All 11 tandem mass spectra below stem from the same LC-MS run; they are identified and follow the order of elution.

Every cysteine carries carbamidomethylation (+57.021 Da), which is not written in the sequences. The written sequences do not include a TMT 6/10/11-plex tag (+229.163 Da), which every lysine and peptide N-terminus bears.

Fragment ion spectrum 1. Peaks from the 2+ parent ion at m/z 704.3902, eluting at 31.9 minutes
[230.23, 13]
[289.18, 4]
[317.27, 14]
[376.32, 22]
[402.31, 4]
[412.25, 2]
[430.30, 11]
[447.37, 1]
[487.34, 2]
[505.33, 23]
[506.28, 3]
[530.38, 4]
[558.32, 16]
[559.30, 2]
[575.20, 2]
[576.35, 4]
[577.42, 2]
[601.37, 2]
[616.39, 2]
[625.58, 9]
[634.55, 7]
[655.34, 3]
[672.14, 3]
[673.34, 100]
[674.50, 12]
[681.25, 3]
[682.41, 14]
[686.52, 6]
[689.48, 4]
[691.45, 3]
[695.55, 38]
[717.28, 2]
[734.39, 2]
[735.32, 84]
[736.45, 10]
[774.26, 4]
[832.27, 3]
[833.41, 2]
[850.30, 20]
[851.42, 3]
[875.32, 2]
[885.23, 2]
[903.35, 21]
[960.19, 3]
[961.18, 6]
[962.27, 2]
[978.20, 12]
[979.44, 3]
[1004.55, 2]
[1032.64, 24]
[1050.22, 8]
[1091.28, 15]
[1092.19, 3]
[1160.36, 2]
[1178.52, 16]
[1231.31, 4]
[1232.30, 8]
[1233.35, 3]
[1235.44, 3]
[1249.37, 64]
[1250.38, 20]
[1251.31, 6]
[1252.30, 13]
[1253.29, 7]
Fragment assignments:
y1 +K 376.32
y2 +E 505.33
y3 +E 634.55
y4 +T 735.32
y5 +D 850.30
y6 +Q 978.20
y7 +L 1091.28
b1 +S 317.27
b2 +L 430.30
b3 +Q 558.32
b4 +D 673.34
b5 +T 774.26
b6 +E 903.35
b7 +E 1032.64
y2-H2O 487.34
y3-H2O 616.39
y4-H2O 717.28
y5-H2O 832.27
b2-H2O 412.25
b4-H2O 655.34
a1 289.18
a2 402.31
a3 530.38
prec-H2O²⁺ 695.55
y2 isotope 506.28
b3 isotope 559.30
b4 isotope 674.50
y4 isotope 736.45
y5 isotope 851.42
y7 isotope 1092.19
Plausible peptides:
- SLQDTEEK [very strong, 99%]
PTMs: only the fixed ones
Calculated mass: 1406.7659 Da
Precursor mass error: -0.0 ppm
Intensity explained: 66%
Bond coverage: 7 of 7
Protein: Pro-glucagon (GCG, P01275)

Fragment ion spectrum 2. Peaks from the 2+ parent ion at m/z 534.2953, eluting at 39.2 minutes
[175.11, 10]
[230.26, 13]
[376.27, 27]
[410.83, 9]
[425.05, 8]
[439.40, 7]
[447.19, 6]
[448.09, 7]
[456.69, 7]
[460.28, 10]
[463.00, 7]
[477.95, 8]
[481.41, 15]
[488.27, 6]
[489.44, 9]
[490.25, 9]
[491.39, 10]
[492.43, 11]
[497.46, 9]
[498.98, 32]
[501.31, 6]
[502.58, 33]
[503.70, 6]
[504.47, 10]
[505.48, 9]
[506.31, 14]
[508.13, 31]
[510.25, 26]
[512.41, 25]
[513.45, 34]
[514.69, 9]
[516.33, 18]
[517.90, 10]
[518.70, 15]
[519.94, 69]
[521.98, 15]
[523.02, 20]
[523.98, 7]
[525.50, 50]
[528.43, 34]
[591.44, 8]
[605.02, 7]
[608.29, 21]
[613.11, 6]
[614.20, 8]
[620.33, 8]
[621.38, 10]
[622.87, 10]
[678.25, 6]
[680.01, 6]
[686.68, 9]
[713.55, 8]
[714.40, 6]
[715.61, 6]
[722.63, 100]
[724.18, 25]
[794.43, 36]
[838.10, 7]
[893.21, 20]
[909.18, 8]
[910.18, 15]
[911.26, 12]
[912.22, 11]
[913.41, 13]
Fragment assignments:
y1 +R 175.11
y3 +WV 460.28
y5 +TY 724.18
b4 608.29
b5 +W 794.43
b6 +V 893.21
prec-H2O²⁺ 525.50
Plausible peptides:
- GGTYWVR [strong, 90%]
PTMs: only the fixed ones
Calculated mass: 1066.5763 Da
Precursor mass error: -0.2 ppm
Intensity explained: 17%
Bond coverage: 4 of 6
Protein: E3 ubiquitin-protein ligase HERC2 (HERC2, O95714)

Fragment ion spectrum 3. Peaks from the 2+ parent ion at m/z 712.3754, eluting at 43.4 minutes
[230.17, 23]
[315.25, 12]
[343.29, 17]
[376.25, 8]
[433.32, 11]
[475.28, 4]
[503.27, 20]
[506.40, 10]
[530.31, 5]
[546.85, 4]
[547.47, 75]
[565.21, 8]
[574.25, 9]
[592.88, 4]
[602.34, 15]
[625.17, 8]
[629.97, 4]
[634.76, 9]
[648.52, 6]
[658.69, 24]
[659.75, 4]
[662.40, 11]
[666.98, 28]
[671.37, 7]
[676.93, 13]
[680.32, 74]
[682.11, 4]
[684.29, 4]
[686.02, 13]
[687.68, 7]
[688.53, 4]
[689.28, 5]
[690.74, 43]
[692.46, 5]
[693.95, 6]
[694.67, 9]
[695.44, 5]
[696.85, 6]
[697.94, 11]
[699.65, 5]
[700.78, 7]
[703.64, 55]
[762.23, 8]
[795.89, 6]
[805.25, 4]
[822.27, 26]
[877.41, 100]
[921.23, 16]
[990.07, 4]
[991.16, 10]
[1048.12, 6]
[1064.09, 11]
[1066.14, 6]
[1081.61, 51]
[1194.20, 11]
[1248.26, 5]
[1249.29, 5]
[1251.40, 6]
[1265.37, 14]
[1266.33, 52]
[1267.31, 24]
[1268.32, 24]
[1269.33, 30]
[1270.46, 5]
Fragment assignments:
y1 +K 376.25
y2 +G 433.32
y3 +N 547.47
y4 +D 662.40
y5 +C 822.27
y7 +CV 1081.61
b1 +I 343.29
b2 +C 503.27
b3 +V 602.34
b5 +CD 877.41
y3-NH3 530.31
a1 315.25
a2 475.28
a3 574.25
prec-H2O²⁺ 703.64
Plausible peptides:
- ICVCDNGK [very strong, 99%]
PTMs: only the fixed ones
Calculated mass: 1422.7365 Da
Precursor mass error: -0.2 ppm
Intensity explained: 41%
Bond coverage: 7 of 7
Protein: Collagen alpha-1(I) chain (COL1A1, P02452)

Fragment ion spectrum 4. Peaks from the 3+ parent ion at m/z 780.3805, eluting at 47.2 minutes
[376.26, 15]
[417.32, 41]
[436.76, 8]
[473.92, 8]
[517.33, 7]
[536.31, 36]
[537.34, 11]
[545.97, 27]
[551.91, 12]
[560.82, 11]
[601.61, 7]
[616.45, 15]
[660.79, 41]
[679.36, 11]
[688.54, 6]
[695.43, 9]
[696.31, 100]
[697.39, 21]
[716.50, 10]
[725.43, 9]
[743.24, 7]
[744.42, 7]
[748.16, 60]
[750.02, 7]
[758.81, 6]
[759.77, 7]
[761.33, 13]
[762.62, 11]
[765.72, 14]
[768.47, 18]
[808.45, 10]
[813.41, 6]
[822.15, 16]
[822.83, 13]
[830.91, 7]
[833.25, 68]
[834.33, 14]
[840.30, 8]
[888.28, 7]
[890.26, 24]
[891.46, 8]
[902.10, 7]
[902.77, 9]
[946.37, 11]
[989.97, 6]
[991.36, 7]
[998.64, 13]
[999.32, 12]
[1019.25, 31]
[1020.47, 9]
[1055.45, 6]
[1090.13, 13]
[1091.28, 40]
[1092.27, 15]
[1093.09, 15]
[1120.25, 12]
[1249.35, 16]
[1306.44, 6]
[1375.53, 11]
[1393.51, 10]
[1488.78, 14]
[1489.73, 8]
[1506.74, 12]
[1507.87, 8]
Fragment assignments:
y1 +K 376.26
y2 +C 536.31
y3 +C 696.31
y4 +H 833.25
y4²⁺ 417.32
y5 +L 946.37
y5²⁺ 473.92
y6²⁺ +S 517.33
y7²⁺ +G 545.97
y9²⁺ +TE 660.79
y10²⁺ +E 725.43
y12²⁺ +TE 840.30
y15²⁺ +STE 998.64
b5 761.33
b6 +E 890.26
b7 +E 1019.25
b8 +T 1120.25
b9 +E 1249.35
b10 +G 1306.44
b11 +S 1393.51
b12 +L 1506.74
b13²⁺ +H 822.15
b14²⁺ +C 902.77
y15-H2O²⁺ 989.97
b5-H2O 743.24
b8-H2O²⁺ 551.91
b9-H2O²⁺ 616.45
b11-H2O 1375.53
b13-H2O²⁺ 813.41
a7 991.36
b8²⁺ or y12³⁺ 560.82
y2 isotope 537.34
y4 isotope 834.33
b12 isotope 1507.87
Plausible peptides:
- ISTETEETEGSLHCCK [very strong, 99%]
PTMs: only the fixed ones
Calculated mass: 2338.1187 Da
Precursor mass error: +0.4 ppm
Intensity explained: 62%
Bond coverage: 13 of 15
Protein: Ubiquitin carboxyl-terminal hydrolase 15 (USP15, Q9Y4E8)

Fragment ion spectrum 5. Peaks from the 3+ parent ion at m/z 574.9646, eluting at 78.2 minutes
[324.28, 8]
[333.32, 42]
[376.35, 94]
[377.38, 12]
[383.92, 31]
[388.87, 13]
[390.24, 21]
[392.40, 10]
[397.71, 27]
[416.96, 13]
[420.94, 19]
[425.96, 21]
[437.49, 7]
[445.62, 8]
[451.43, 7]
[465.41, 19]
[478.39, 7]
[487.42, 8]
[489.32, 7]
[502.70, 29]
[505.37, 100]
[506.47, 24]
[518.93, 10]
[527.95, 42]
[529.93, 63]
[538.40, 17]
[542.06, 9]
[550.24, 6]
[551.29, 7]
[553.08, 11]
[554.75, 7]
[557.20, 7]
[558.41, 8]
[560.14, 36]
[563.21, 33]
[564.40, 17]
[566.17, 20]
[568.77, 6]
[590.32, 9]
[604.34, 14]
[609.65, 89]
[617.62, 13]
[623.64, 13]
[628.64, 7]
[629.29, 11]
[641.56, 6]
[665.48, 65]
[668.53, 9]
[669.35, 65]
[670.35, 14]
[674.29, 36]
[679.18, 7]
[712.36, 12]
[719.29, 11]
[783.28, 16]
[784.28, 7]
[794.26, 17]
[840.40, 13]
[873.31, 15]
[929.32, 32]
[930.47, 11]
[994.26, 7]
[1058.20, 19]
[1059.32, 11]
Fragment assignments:
y1 +K 376.35
y2 +E 505.37
y3 +C 665.48
y3²⁺ 333.32
y4 +E 794.26
y4²⁺ 397.71
y6²⁺ +PY 527.95
b3 +YLY 669.35
b4²⁺ +P 383.92
b5 +Y 929.32
b5²⁺ 465.41
b6²⁺ +E 529.93
b8²⁺ +CE 674.29
y2-H2O 487.42
a2 478.39
a3 641.56
y7²⁺ or b7²⁺ 609.65
y1 isotope 377.38
b3 isotope 670.35
b5 isotope 930.47
Plausible peptides:
- YLYPYECEK [very strong, 99%]
PTMs: only the fixed ones
Calculated mass: 1721.8740 Da
Precursor mass error: -1.2 ppm
Intensity explained: 58%
Bond coverage: 6 of 8
Protein: AT-rich interactive domain-containing protein 3A (ARID3A, Q99856)

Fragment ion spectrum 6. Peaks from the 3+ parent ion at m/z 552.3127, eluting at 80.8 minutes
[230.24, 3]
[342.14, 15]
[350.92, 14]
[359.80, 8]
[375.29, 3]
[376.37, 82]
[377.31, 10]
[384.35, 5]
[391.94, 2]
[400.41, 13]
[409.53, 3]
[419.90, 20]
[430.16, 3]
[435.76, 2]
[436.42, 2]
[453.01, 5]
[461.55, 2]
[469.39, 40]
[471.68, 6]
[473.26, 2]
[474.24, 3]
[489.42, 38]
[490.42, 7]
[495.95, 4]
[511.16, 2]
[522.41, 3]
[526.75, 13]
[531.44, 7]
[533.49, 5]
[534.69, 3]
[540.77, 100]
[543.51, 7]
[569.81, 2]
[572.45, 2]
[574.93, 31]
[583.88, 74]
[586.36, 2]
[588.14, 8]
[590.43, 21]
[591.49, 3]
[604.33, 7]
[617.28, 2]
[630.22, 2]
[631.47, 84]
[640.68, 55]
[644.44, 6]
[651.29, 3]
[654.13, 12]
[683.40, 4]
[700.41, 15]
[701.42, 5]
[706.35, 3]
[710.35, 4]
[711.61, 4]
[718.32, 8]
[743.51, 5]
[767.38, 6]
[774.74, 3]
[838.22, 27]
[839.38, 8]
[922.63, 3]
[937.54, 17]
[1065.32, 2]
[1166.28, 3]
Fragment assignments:
y1 +K 376.37
y2 +L 489.42
y3 +T 590.43
y4²⁺ +Q 359.80
y5²⁺ +V 409.53
y7²⁺ +YA 526.75
b2 +EN 473.26
b3 +M 604.33
b4 +Y 767.38
b5²⁺ +A 419.90
b6 +V 937.54
b6²⁺ 469.39
b7²⁺ +Q 533.49
b8²⁺ +T 583.88
b9²⁺ +L 640.68
y3-H2O 572.45
y4-H2O 700.41
y5-H2O²⁺ 400.41
b3-H2O 586.36
b8-H2O²⁺ 574.93
b9-H2O²⁺ 631.47
y1 isotope 377.31
y2 isotope 490.42
y3 isotope 591.49
Plausible peptides:
- ENMYAVQTLK [very strong, 99%]
PTMs: only the fixed ones
Calculated mass: 1653.9166 Da
Precursor mass error: -0.2 ppm
Intensity explained: 65%
Bond coverage: 8 of 9
Protein: Epsin-1 (EPN1, Q9Y6I3)

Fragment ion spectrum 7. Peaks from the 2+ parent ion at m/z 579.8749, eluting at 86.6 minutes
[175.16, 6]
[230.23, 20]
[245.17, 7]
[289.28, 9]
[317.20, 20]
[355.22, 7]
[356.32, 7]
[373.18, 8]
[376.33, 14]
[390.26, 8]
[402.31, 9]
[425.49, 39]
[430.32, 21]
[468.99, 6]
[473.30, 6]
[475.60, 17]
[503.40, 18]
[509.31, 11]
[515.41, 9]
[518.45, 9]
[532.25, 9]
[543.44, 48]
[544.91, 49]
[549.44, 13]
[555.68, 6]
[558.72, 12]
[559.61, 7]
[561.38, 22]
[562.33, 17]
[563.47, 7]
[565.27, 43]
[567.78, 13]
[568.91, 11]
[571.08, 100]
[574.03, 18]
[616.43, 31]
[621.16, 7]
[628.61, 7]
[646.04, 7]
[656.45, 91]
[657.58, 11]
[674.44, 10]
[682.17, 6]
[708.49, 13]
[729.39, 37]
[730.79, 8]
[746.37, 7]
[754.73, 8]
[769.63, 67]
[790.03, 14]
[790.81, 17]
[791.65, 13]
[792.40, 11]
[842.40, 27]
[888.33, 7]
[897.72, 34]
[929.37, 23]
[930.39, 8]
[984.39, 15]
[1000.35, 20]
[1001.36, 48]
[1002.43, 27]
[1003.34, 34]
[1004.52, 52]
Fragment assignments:
y1 +R 175.16
y3 +QS 390.26
y4 +I 503.40
y5 +L 616.43
y6 +L 729.39
b1 +S 317.20
b2 +L 430.32
b3 +L 543.44
b4 +L 656.45
b5 +I 769.63
b6 +Q 897.72
y2-NH3 245.17
y3-NH3 373.18
a1 289.28
a2 402.31
a3 515.41
prec-H2O²⁺ 571.08
b4 isotope 657.58
Plausible peptides:
- SLLLIQSR [very strong, 99%]
PTMs: only the fixed ones
Calculated mass: 1157.7335 Da
Precursor mass error: +1.5 ppm
Intensity explained: 41%
Bond coverage: 7 of 7
Protein: Protein phosphatase EYA3 (EYA3, Q99504)

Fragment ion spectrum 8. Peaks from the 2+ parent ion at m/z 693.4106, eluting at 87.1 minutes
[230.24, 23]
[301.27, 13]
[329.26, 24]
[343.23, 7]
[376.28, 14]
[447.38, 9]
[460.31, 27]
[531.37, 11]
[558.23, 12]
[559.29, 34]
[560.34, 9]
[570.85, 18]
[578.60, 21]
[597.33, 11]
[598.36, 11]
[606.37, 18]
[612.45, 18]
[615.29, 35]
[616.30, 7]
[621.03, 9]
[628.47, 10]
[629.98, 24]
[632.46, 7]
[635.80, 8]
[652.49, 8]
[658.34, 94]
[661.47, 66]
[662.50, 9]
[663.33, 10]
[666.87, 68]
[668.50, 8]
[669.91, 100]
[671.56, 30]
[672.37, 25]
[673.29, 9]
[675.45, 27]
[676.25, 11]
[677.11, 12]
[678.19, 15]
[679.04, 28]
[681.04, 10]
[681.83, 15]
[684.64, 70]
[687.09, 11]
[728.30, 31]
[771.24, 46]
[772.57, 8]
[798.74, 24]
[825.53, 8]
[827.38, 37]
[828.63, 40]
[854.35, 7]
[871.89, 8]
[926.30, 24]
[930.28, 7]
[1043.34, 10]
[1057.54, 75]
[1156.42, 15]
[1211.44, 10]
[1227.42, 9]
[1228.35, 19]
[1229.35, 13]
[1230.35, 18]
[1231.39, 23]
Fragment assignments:
y5 558.23
y6 +G 615.29
y7 +L 728.30
y8 +V 827.38
y9 +V 926.30
y10 +M 1057.54
b1 +V 329.26
b2 +M 460.31
b3 +V 559.29
b4 +V 658.34
b5 +L 771.24
b6 +G 828.63
y6-H2O 597.33
a1 301.27
a3 531.37
prec-H2O²⁺ 684.64
b3 isotope 560.34
y6 isotope 616.30
Plausible peptides:
- VMVVLGPQTGR [very strong, 99%]
PTMs: only the fixed ones
Calculated mass: 1384.8063 Da
Precursor mass error: +0.2 ppm
Intensity explained: 42%
Bond coverage: 6 of 10
Protein: G-patch domain and KOW motifs-containing protein (GPKOW, Q92917)

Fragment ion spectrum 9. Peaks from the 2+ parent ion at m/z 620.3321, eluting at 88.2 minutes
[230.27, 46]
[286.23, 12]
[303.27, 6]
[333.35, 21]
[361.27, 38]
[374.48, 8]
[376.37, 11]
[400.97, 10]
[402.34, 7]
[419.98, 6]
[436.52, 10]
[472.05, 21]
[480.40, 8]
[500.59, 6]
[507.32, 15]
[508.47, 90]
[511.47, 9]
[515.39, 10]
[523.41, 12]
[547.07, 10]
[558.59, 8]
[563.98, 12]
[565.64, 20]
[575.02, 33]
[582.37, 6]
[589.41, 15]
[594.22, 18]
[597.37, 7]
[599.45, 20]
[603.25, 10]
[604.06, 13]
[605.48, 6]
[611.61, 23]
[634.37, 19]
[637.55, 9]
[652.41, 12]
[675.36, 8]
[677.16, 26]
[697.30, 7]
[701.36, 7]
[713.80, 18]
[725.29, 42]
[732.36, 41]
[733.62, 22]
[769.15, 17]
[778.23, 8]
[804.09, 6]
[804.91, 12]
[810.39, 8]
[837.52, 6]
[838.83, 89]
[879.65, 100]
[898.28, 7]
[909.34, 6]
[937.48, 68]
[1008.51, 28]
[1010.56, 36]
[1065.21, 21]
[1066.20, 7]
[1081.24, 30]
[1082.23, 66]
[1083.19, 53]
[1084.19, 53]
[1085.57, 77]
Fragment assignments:
y3 +AGR 303.27
y4 +V 402.34
y5 +L 515.39
y6 +C 675.36
y7 +G 732.36
y8 +F 879.65
b1 +M 361.27
b2 +F 508.47
b4 +GC 725.29
b6 +LV 937.48
b7 +A 1008.51
y3-NH3 286.23
a1 333.35
a2 480.40
a4 697.30
a5 810.39
prec-H2O²⁺ 611.61
Plausible peptides:
- MFGCLVAGR [very strong, 99%]
PTMs: only the fixed ones
Calculated mass: 1238.6467 Da
Precursor mass error: +2.4 ppm
Intensity explained: 36%
Bond coverage: 7 of 8
Protein: Protein Hikeshi (HIKESHI, Q53FT3)

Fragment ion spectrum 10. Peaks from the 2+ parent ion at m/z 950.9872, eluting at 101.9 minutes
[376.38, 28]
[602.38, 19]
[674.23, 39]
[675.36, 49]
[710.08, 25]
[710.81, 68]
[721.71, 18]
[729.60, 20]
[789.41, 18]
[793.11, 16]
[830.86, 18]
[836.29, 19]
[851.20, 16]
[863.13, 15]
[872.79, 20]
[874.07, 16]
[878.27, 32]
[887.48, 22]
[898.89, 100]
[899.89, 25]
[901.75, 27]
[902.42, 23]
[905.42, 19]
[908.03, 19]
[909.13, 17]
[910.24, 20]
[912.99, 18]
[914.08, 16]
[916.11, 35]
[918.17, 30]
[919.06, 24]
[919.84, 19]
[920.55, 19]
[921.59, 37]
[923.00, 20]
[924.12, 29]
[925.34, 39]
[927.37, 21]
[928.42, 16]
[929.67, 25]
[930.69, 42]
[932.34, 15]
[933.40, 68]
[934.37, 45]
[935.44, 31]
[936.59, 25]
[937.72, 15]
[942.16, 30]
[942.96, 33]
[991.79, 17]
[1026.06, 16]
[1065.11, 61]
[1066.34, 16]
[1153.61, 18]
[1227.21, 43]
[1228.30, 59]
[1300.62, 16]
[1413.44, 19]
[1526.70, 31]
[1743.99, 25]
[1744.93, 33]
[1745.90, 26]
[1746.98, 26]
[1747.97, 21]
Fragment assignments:
y4 674.23
y5 +D 789.41
y6 +E 918.17
y7 +F 1065.11
b5 836.29
b8 +FED 1227.21
Plausible peptides:
- ENEFSFEDNAIK [strong, 90%]
PTMs: only the fixed ones
Calculated mass: 1899.9620 Da
Precursor mass error: -1.1 ppm
Intensity explained: 12%
Bond coverage: 4 of 11
Protein: Chromodomain-helicase-DNA-binding protein 3 (CHD3, Q12873)

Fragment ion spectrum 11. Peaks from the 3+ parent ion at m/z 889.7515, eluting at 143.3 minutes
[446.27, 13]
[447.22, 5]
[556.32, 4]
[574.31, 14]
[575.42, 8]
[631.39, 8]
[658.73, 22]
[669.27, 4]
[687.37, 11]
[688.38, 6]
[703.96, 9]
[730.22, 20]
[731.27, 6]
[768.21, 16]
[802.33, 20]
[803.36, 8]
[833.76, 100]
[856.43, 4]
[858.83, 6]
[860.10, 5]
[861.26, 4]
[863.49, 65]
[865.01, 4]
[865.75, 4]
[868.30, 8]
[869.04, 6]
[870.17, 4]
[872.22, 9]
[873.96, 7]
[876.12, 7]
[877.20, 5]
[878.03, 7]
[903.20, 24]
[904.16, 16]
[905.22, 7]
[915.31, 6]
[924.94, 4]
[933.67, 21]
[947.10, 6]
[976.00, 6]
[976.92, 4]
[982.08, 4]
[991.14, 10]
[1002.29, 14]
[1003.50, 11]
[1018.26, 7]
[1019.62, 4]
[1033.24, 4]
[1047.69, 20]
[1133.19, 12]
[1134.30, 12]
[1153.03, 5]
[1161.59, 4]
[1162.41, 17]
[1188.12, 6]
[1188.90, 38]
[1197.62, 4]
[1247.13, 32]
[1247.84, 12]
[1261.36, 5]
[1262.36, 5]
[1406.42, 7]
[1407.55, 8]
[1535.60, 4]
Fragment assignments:
y4 446.27
y5 +Q 574.31
y6 +I 687.37
y7 +D 802.33
y8 +T 903.20
y9 +V 1002.29
y11²⁺ +QM 631.39
b5 730.22
b7 +CQ 1018.26
b8 +D 1133.19
b10 +CI 1406.42
b10²⁺ 703.96
b12²⁺ +QM 833.76
b14²⁺ +VT 933.67
b15²⁺ +D 991.14
b16²⁺ +I 1047.69
b19²⁺ +QTA 1197.62
b20²⁺ +V 1247.13
y6-H2O 669.27
b6-H2O 872.22
b19-H2O²⁺ 1188.90
y13²⁺ or b11²⁺ 768.21
y20²⁺ or b18²⁺ 1162.41
y4 isotope 447.22
y6 isotope 688.38
b5 isotope 731.27
y7 isotope 803.36
y8 isotope 904.16
Plausible peptides:
- DNGDVCQDCIQMVTDIQTAVR [very strong, 99%]
PTMs: only the fixed ones
Calculated mass: 2666.2301 Da
Precursor mass error: +1.0 ppm
Intensity explained: 62%
Bond coverage: 12 of 20
Protein: Prosaposin (PSAP, P07602)

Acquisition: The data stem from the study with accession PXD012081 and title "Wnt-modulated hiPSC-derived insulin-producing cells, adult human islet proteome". In terms of species, the sample is from Homo sapiens. Digested with trypsin. Peptides were fragmented with CID and the spectra were recorded on Orbitrap Fusion. MS2 resolution: low (0.5 m/z tolerance).